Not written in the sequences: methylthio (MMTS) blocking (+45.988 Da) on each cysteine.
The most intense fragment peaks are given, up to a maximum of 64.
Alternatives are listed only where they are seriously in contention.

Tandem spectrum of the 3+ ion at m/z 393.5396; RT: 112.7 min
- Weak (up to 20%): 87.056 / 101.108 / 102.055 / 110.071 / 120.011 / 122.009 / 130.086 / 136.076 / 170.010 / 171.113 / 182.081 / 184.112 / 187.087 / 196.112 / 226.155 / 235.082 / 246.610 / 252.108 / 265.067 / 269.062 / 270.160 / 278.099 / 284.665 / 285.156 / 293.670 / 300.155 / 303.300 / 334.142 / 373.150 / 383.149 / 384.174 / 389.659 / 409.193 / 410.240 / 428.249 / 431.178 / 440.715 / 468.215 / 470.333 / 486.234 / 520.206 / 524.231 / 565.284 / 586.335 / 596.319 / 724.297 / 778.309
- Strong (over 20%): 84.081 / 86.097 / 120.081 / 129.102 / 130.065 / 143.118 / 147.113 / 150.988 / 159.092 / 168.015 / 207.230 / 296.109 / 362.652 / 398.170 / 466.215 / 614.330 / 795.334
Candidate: KLGEWVGLCK - almost certain
PTMs: only the fixed ones
Chemical formula: C53H87N13O13S2
Calculated mass: 1177.5988 Da
Precursor error: -1.5 ppm
Share of listed intensity explained: 48%
Bond coverage: 6 of 9
Order taken from the database: K1-E4
Peak assignments:
147.113,y1
296.109,y2
409.193,y3
466.215,y4
565.284,y5
428.249,b4
614.330,b5
129.102,y1-H2O
130.086,y1-NH3
278.099,y2-H2O
410.240,b4-H2O
596.319,b5-H2O
101.108,a1
586.335,a5
300.155,int. LGE
373.150,int. GEW
486.234,int. LGEW
84.081,imm. K-NH3
86.097,imm. L/I
102.055,imm. E
159.092,imm. W

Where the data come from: The sample comes from Mus musculus. Recorded for this sample: strain: TSGFP trophoblast stem cell line; material: trophoblast stem cells; genotype: Tbl1x-3xFlag overexpression; treatment: PD0325901; dose: 3 µM; extract: anti-FLAG co-immunoprecipitation of nuclear extract, on-bead digest; method: Q Exactive HF. The digest was prepared with trypsin. Method used for fragmentation: HCD.